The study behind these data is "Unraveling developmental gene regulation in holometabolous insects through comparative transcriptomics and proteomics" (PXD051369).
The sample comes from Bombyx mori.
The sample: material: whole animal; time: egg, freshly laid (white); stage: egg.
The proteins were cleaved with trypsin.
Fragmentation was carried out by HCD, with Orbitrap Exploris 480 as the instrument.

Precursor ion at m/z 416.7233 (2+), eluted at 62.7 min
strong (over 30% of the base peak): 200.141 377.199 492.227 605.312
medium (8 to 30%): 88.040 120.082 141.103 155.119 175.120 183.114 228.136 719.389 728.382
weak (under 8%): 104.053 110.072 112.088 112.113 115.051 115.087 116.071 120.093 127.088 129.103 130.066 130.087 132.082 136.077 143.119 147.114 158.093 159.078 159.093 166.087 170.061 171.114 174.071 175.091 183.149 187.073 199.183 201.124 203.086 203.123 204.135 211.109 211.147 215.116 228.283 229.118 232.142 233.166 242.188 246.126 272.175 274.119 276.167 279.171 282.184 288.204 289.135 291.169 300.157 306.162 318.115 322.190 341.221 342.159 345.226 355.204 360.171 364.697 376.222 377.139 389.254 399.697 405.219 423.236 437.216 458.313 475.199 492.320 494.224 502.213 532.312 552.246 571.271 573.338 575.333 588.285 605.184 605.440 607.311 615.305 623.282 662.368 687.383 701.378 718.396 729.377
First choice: NIIDAMR (0.99)
Molecular formula: C34H61N11O11S
Mass error: +5.7 ppm
Share of listed intensity explained: 60%
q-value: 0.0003
Protein's organism: Bombyx mori
Stretches of unproven order: none
What each peak is: 175.120 y1; 306.162 y2; 377.199 y3; 492.227 y4; 605.312 y5; 718.396 y6; 228.136 b2; 341.221 b3; 158.093 y1-NH3; 289.135 y2-NH3; 360.171 y3-NH3; 475.199 y4-NH3; 588.285 y5-NH3; 211.109 b2-NH3; 200.141 a2; 159.078 int. DA-CO; 175.091 int. AM-CO; 187.073 int. DA; 201.124 int. ID-CO; 203.086 int. AM; 229.118 int. ID; 300.157 int. IDA; 318.115 int. DAM; 88.040 immonium D; 104.053 immonium M; 112.088 immonium R-NH3